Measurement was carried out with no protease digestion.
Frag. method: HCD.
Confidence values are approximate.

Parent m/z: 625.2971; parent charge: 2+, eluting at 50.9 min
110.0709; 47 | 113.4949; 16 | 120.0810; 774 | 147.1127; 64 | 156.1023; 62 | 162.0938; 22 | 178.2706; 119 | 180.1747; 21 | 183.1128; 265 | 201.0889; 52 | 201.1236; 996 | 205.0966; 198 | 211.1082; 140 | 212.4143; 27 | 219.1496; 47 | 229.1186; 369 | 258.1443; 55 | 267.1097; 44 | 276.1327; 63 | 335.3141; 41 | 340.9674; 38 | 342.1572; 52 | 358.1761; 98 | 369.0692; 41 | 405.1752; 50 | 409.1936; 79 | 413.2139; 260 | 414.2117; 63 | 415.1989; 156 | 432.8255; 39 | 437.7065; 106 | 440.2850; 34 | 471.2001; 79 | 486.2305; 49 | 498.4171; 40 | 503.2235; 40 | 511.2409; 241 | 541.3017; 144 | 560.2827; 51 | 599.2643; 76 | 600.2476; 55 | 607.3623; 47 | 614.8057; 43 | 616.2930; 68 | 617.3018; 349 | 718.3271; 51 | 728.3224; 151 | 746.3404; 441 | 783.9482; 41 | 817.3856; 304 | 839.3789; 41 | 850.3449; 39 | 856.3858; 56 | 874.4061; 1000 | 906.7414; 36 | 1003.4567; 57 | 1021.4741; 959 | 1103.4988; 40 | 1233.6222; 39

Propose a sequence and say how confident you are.
* EVFGAEGFHEK: confident, 99%

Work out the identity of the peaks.
110.0709: Imm-H | 120.0810: Imm-F | 147.1127: y1 | 201.0889: AE internal | 201.1236: a2 | 205.0966: FG internal | 211.1082: b2-18 | 229.1186: b2 | 258.1443: y2-18 | 267.1097: HE internal | 276.1327: FGA internal | 342.1572: GFH internal | 358.1761: b3-18 | 405.1752: FGAE internal | 409.1936: y7^2 | 413.2139: y3 | 415.1989: b4-18 | 437.7065: y8^2 | 471.2001: EGFH internal | 486.2305: b5-18 | 511.2409: y9^2 | 560.2827: y4 | 616.2930: precursor-18^2 | 617.3018: y5 | 746.3404: y6 | 817.3856: y7 | 874.4061: y8 | 1003.4567: y9-18 | 1021.4741: y9

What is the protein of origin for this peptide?
Leupaxin (LPXN, O60711), residues 242 to 252.

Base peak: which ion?
The peak at m/z 874.4061 belongs to y8, i.e. the last 8 residues (GAEGFHEK), charge 1+.

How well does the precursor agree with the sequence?
The error is +1.7 ppm relative to the theoretical m/z of 625.2960.